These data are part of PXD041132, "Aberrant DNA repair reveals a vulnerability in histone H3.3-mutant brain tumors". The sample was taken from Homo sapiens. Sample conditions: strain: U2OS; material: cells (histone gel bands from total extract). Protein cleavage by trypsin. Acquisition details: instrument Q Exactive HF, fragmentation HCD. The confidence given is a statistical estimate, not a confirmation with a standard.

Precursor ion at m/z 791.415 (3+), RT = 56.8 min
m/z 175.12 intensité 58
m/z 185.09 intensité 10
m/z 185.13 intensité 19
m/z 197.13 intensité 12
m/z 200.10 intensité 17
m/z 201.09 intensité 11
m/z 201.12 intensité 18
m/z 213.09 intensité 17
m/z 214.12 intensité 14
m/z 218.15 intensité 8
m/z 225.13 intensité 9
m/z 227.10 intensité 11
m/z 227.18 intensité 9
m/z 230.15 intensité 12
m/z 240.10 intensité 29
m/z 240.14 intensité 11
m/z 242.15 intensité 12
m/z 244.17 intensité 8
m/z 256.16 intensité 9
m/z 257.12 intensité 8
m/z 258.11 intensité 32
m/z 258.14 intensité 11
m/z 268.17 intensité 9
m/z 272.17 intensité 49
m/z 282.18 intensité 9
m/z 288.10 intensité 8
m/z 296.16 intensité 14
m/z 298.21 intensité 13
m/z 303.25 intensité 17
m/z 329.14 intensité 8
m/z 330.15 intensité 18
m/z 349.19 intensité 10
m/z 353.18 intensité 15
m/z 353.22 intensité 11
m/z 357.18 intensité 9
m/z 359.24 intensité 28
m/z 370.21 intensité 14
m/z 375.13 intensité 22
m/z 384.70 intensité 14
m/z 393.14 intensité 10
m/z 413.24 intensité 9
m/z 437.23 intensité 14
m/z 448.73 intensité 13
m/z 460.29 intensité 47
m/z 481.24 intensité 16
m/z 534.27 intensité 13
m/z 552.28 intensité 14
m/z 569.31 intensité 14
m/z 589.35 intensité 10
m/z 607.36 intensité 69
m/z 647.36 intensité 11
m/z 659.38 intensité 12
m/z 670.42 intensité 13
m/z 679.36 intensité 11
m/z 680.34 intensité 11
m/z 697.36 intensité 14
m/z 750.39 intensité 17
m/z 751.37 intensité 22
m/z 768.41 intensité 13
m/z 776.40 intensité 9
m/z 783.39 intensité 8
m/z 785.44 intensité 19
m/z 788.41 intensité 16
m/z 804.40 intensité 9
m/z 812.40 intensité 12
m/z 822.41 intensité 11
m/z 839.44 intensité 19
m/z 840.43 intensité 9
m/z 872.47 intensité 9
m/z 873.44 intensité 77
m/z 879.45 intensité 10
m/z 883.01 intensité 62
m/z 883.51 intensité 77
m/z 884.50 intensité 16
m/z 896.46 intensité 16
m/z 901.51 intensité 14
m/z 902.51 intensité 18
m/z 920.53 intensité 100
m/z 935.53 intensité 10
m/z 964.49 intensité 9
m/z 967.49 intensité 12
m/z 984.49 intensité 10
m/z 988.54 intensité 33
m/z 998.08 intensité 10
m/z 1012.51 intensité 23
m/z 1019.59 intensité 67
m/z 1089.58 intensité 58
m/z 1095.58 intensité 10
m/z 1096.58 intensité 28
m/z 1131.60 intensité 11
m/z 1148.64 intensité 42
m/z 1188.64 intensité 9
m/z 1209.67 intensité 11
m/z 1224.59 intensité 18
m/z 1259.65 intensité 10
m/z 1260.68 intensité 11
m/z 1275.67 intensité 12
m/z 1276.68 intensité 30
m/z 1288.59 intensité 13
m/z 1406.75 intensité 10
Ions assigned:
175.12	y1 +R
359.24	y2 +K(prop)
460.29	y3 +T
607.36	y4 +F
920.53	y6 +EK(prop)
1019.59	y7 +V
1148.64	y8 +E
1276.68	y9 +Q
242.15	b2 +QL
370.21	b3 +Q
569.31	b5 +QA
697.36	b6 +Q
768.41	b7 +A
839.44	b8 +A
896.46	b9 +G
967.49	b10 +A
1224.59	b12 +EQ
589.35	y4-H2O
902.51	y6-H2O
1131.60	y8-NH3
1259.65	y9-NH3
225.13	b2-NH3
353.18	b3-NH3
481.24	b4-NH3
552.28	b5-NH3
679.36	b6-H2O
680.34	b6-NH3
750.39	b7-H2O
751.37	b7-NH3
822.41	b8-NH3
200.10	internal-AAG
240.10	internal-GAE-H2O
258.11	internal-GAE
357.18	internal-QEV
413.24	internal-VEK(prop)
Suggested sequence: QLQQAQAAGAEQEVEK(prop)FTK(prop)R
Assignment confidence: fairly high
Elemental formula: C102H166N30O35
Calculated mass: 2371.2132 Da
Matched intensity: 44%
Bond coverage: 16 of 19
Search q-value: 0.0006
Source protein: Flap endonuclease 1 (FEN1, P39748)
Position in protein: 110-129
Taxon: Homo sapiens
Neutral mass: 2371.223 Da